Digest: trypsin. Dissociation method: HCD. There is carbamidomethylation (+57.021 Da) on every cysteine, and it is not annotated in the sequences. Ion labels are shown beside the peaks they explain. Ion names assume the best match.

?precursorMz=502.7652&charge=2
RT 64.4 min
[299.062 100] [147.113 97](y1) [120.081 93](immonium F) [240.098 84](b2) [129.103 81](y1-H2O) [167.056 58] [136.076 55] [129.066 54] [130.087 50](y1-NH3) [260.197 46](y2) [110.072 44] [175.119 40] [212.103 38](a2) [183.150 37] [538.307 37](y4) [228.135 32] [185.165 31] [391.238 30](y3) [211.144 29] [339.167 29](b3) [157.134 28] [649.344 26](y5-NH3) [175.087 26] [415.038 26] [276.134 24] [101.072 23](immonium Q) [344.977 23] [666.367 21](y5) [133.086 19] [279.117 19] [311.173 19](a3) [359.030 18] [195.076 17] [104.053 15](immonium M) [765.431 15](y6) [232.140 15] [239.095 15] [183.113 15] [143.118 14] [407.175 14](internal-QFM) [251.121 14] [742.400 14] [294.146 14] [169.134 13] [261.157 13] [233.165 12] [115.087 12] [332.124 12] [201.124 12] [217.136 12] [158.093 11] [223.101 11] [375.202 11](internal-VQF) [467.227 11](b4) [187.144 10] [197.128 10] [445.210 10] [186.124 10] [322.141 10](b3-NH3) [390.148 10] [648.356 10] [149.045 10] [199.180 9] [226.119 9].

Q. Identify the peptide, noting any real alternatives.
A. {"[-17.0265]-QQVQFMLK": "firm, 99%"}

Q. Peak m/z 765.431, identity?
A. m/z 765.431 is identified as y6, representing the last 6 residues (VQFMLK), charge 1+.